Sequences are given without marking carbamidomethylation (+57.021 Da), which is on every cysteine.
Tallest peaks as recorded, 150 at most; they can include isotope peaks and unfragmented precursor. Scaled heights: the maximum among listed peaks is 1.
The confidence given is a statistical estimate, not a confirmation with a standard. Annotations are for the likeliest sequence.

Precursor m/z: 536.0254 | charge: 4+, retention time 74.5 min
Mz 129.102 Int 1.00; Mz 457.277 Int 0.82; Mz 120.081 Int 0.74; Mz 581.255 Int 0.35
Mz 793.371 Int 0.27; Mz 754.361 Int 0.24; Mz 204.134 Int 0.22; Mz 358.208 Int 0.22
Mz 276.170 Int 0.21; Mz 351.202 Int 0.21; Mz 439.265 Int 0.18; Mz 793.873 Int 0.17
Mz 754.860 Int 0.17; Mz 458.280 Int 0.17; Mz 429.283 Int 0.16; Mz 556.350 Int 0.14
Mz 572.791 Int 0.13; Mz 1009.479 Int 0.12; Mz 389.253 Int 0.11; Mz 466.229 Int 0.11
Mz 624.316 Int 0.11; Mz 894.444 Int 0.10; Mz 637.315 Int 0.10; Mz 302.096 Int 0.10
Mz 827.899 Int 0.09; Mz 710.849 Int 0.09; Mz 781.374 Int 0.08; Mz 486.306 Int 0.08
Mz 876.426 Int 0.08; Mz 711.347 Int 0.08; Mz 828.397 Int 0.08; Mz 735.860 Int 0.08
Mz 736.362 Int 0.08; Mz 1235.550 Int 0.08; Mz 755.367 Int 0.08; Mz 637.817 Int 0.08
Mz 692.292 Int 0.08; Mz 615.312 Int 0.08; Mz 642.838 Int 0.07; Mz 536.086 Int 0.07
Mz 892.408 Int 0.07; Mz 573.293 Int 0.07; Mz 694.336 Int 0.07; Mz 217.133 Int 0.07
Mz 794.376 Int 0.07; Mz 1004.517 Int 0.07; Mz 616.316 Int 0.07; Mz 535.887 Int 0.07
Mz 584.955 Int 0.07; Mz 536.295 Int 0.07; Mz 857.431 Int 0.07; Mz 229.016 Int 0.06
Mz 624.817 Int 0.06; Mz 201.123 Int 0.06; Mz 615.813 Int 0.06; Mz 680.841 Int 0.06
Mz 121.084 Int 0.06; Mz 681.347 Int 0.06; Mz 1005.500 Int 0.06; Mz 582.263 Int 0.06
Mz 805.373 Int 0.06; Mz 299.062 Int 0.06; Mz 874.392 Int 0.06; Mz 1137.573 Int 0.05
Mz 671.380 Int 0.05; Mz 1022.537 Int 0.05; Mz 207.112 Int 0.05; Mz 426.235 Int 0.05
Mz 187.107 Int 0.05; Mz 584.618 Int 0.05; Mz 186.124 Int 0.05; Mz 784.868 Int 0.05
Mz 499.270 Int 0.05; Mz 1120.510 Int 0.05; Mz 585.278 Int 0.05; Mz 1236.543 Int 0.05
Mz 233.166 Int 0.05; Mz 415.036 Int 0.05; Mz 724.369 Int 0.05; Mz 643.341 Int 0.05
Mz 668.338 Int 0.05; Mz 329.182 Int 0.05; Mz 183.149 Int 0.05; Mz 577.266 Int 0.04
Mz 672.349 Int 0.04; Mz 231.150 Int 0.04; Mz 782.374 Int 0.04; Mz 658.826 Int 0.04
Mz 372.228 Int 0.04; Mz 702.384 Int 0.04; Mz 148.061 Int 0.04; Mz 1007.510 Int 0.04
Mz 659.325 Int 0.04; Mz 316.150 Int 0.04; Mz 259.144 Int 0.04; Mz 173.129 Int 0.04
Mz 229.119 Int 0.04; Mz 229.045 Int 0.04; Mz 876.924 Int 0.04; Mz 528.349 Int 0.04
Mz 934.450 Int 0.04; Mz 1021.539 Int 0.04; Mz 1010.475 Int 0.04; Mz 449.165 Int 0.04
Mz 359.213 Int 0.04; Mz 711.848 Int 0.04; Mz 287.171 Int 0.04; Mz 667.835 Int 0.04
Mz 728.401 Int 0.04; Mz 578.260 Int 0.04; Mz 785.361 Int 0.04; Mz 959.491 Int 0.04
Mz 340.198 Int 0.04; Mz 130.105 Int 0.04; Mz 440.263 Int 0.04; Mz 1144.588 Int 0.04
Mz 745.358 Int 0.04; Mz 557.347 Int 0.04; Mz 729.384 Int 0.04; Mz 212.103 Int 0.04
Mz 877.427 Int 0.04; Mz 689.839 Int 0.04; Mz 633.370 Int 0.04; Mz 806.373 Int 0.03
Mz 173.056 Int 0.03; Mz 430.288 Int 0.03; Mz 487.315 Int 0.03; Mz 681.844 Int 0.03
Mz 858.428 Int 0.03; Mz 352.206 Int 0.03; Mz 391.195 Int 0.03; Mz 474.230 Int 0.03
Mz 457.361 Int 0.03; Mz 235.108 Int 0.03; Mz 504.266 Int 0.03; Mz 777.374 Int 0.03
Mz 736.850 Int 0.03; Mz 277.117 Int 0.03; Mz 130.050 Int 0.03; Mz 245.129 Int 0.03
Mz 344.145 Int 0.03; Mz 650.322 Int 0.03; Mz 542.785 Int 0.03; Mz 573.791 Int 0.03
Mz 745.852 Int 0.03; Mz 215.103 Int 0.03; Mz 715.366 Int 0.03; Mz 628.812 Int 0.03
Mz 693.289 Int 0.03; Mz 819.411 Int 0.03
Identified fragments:
m/z 204.134: y2 +KG
m/z 351.202: y3 +F
m/z 466.229: y4 +D
m/z 581.255: y5 +D
m/z 694.336: y6 +L
m/z 781.374: y7 +S
m/z 391.195: y7²⁺
m/z 894.444: y8 +L
m/z 1009.479: y9 +D
m/z 1137.573: y10 +K
m/z 642.838: y11²⁺ +F
m/z 735.860: y13²⁺ +GE
m/z 793.371: y14²⁺ +N(+0.98)
m/z 186.124: b2 +KG
m/z 287.171: b3 +T
m/z 358.208: b4 +A
m/z 457.277: b5 +V
m/z 556.350: b6 +V
m/z 671.380: b7 +N(+0.98)
m/z 728.401: b8 +G
m/z 857.431: b9 +E
m/z 1004.517: b10 +F
m/z 624.316: b12²⁺ +KD
m/z 724.369: b14²⁺ +LS
m/z 187.107: y2-NH3
m/z 784.868: y14-NH3²⁺
m/z 340.198: b4-H2O
m/z 439.265: b5-H2O
m/z 615.312: b12-H2O²⁺
m/z 672.349: b13-NH3²⁺
m/z 715.366: b14-H2O²⁺
m/z 429.283: a5
m/z 528.349: a6
m/z 173.056: internal-N(+0.98)G
m/z 173.129: internal-LS-CO
m/z 201.123: internal-LS
m/z 215.103: internal-VN(+0.98)
m/z 229.119: internal-DL
m/z 276.170: internal-FK
m/z 277.117: internal-EF
m/z 302.096: internal-N(+0.98)GE
m/z 316.150: internal-DLS
m/z 329.182: internal-GTAV
m/z 344.145: internal-LDD
m/z 449.165: internal-N(+0.98)GEF
m/z 120.081: imm F
m/z 121.084: imm F isotope
m/z 352.206: y3 isotope
m/z 359.213: b4 isotope
m/z 430.288: a5 isotope
m/z 458.280: b5 isotope
m/z 582.263: y5 isotope
m/z 615.813: b12-H2O²⁺ isotope
m/z 616.316: b12-H2O²⁺ 2nd isotope
m/z 624.817: b12²⁺ isotope
m/z 643.341: y11²⁺ isotope
m/z 736.362: y13²⁺ isotope
m/z 782.374: y7 isotope
m/z 793.873: y14²⁺ isotope
m/z 794.376: y14²⁺ 2nd isotope
m/z 858.428: b9 isotope
m/z 1010.475: y9 isotope
Proposed sequence: KGTAVVN(+0.98)GEFKDLSLDDFKG (secure)
Modifications: deamidation on N7
Chemical formula: C95H149N23O33
Mass error: +1.7 ppm
Backbone bonds with an ion: 17 of 19
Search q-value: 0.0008
Neutral mass: 2140.072 Da

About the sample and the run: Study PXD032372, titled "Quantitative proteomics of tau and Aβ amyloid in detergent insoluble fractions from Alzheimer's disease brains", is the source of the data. This sample is of Homo sapiens origin. The enzyme used for digestion was Lys-N. Mass spectrometer: Orbitrap Eclipse. Fragmentation method: HCD.